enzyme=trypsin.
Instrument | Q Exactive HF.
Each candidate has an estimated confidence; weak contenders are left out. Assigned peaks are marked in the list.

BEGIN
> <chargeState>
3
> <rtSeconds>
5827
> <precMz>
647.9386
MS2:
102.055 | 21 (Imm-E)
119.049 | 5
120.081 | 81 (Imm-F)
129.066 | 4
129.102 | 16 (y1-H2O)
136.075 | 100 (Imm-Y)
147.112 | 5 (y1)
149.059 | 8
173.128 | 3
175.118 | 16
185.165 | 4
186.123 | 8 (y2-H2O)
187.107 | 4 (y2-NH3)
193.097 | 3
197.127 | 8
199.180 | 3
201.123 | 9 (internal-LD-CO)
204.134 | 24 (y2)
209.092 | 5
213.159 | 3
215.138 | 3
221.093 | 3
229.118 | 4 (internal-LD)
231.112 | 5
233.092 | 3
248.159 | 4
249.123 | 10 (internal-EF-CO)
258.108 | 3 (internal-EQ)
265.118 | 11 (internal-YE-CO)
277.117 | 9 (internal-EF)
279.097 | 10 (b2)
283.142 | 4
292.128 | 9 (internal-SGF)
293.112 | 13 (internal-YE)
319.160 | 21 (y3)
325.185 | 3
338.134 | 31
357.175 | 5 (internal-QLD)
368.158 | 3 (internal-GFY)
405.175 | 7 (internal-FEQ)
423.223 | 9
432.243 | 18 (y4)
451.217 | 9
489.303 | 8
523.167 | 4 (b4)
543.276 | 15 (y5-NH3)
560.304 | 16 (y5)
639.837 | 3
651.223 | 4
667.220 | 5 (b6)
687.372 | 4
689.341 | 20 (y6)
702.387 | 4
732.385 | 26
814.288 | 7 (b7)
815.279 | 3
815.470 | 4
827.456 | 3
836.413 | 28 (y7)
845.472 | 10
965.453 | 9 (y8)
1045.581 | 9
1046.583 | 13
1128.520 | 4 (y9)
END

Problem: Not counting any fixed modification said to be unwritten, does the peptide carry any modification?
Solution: Yes, record deamidation on N2.

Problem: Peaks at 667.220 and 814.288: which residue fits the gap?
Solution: The peaks are 147.068 apart, matching phenylalanine (F) with residue mass 147.068.

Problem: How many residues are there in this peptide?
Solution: Length: 16 residues.

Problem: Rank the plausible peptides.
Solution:
#1 YN[Deamidated]EDSGFYEFEQLDGK (98%)

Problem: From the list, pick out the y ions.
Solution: y1, y2, y3, y4, y5, y6, y7, y8 and y9.

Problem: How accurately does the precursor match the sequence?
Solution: That is an error of -0.6 ppm, since the calculated m/z is 647.9390.

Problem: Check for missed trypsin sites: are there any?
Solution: No missed cleavages.

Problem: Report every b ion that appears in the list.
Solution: b2, b4, b6 and b7.